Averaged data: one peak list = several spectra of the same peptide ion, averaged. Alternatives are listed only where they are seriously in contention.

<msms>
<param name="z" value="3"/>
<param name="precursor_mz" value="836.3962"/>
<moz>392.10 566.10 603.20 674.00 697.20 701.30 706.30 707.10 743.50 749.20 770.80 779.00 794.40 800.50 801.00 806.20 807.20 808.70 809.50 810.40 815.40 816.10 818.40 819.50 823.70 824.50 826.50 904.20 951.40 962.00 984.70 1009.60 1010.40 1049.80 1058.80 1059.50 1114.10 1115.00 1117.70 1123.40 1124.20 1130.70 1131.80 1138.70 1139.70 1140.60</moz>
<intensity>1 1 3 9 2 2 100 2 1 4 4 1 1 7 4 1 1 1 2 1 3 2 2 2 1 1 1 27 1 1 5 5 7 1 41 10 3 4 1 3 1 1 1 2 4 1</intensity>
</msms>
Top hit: VYEPPDPPGYFDGHVWPMYLK (0.90)
Chemical formula: C122H163N25O31S
Calculated monoisotopic mass: 2506.1668 Da
Matched intensity: 68%
Protein match: Nicotinamide riboside kinase 1 (Nmrk1, Q6AY91)
Fragment assignments: y15++ at 904.20 | y15+++ at 603.20 | y17+++ at 674.00 | y18++ at 1058.80 | y18+++ at 706.30 | y19++ at 1123.40 | y19+++ at 749.20 | y19-H2O++ at 1114.10

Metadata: The biological material was derived from Rattus norvegicus. These are CID spectra. MS2 resolution: low (0.5 m/z tolerance).